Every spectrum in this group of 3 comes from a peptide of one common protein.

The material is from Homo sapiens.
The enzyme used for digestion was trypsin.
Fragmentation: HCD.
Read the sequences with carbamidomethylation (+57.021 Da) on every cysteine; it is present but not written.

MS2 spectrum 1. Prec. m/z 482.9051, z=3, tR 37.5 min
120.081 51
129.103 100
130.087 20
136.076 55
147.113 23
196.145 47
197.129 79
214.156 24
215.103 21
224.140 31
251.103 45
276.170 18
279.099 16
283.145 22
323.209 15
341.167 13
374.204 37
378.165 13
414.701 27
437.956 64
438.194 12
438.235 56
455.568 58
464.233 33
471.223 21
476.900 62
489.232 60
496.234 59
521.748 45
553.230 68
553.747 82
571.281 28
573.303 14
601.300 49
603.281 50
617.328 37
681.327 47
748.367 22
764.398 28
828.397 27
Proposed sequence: QLVDYFKDSGM[+15.9949]K [99%]
Peak labels: 147.113 -> y1+, 553.230 -> y5+, 681.327 -> y6+, 341.167 -> y6++, 828.397 -> y7+, 414.701 -> y7++, 496.234 -> y8++, 553.747 -> y9++, 603.281 -> y10++, 129.103 -> y1-H2O+, 130.087 -> y1-NH3+, 374.204 -> y4-CH4SO+, 489.232 -> y5-CH4SO+, 617.328 -> y6-CH4SO+, 764.398 -> y7-CH4SO+, 464.233 -> y8-CH4SO++, 521.748 -> y9-CH4SO++, 571.281 -> y10-CH4SO++, 224.140 -> b2-H2O+, 323.209 -> b3-H2O+, 438.235 -> b4-H2O+, 601.300 -> b5-H2O+, 748.367 -> b6-H2O+, 214.156 -> a2+, 476.900 -> prec-H2O+++, 215.103 -> internal VD, 251.103 -> internal DY-CO, 276.170 -> internal FK, 279.099 -> internal DY, 378.165 -> internal VDY, 120.081 -> immonium F, 136.076 -> immonium Y

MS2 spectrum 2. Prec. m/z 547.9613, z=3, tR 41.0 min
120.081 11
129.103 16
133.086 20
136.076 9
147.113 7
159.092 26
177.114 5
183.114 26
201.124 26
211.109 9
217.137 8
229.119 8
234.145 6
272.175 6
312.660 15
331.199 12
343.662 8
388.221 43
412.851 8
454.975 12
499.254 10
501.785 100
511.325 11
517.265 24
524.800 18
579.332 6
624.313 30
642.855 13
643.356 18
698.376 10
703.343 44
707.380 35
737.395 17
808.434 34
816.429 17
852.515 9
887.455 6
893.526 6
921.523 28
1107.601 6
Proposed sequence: EVEQRLALWEGPSK [99%]
Peak labels: 147.113 -> y1+, 234.145 -> y2+, 331.199 -> y3+, 388.221 -> y4+, 517.265 -> y5+, 703.343 -> y6+, 816.429 -> y7+, 887.455 -> y8+, 642.855 -> y11++, 707.380 -> y12++, 229.119 -> b2+, 129.103 -> y1-H2O+, 499.254 -> y5-H2O+, 343.662 -> y6-NH3++, 698.376 -> y12-H2O++, 211.109 -> b2-H2O+, 624.313 -> b5-H2O+, 312.660 -> b5-H2O++, 737.395 -> b6-H2O+, 808.434 -> b7-H2O+, 921.523 -> b8-H2O+, 1107.601 -> b9-H2O+, 201.124 -> a2+, 159.092 -> immonium W, 643.356 -> y11++ M+1

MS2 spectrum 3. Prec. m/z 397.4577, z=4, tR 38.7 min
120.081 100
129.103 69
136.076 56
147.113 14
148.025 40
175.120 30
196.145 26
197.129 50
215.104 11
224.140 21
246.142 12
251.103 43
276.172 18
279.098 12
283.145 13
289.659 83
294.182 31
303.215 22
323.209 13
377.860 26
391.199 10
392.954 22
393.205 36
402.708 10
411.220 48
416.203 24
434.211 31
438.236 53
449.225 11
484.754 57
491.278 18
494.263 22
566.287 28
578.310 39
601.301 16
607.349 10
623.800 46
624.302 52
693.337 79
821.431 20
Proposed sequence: QLVDYFKDSGMKR [99%]
Peak labels: 175.120 -> y1+, 303.215 -> y2+, 491.278 -> y4+, 246.142 -> y4++, 578.310 -> y5+, 289.659 -> y5++, 693.337 -> y6+, 821.431 -> y7+, 411.220 -> y7++, 484.754 -> y8++, 566.287 -> y9++, 377.860 -> y9+++, 623.800 -> y10++, 416.203 -> y10+++, 449.225 -> y11+++, 402.708 -> y7-NH3++, 224.140 -> b2-H2O+, 323.209 -> b3-H2O+, 438.236 -> b4-H2O+, 601.301 -> b5-H2O+, 392.954 -> prec-H2O++++, 215.104 -> internal VD, 251.103 -> internal DY-CO, 276.172 -> internal FK, 279.098 -> internal DY, 391.199 -> internal FKD, 120.081 -> immonium F, 136.076 -> immonium Y, 393.205 -> prec-H2O++++ M+1, 624.302 -> y10++ M+1

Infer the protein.
FERM, ARHGEF and pleckstrin domain-containing protein 2 (FARP2, O94887).

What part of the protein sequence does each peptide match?
QLVDYFKDSGMK (350-361), QLVDYFKDSGMKR (350-362), EVEQRLALWEGPSK (596-609).

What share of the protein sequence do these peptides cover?
27 of the 1054 residues, or 3%.